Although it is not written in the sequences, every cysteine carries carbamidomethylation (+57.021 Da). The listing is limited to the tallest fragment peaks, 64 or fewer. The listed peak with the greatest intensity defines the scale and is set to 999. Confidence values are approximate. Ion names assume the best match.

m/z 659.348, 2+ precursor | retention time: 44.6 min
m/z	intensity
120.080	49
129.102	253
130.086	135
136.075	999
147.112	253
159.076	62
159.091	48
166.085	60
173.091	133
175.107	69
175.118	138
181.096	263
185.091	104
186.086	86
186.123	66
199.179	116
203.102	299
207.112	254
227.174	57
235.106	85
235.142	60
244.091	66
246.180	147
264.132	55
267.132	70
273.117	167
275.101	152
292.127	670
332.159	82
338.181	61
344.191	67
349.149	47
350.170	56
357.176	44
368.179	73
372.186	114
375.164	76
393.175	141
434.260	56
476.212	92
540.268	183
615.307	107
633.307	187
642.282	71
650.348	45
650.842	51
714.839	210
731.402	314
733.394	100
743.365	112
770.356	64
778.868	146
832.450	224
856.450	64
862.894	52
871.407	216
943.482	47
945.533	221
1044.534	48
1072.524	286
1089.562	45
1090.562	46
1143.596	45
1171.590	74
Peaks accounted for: 1072.524 is b9 | 147.112 is y1 | 129.102 is y1-H2O | 246.180 is y2 | 130.086 is y1-NH3 | 372.186 is b6²⁺ | 743.365 is b6 | 615.307 is b5 | 1171.590 is b10 | 856.450 is b7 | 650.842 is precursor-NH3²⁺ | 1044.534 is a9 | 943.482 is b8 | 1143.596 is a10 | 650.348 is precursor-H2O²⁺
Call: RTLEDQLSEVK [very high]
Elemental formula: C55H96N16O21; Matched intensity: 20%; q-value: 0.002; From protein: Myosin-4 (Myh4, Q5SX39); Cleavage: one end was not made by the enzyme; Order not shown by the fragments: R1-D5

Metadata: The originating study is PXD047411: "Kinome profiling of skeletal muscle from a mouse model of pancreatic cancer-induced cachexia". This sample is of Mus musculus origin. Protease: trypsin. Measured on Q Exactive HF (HCD).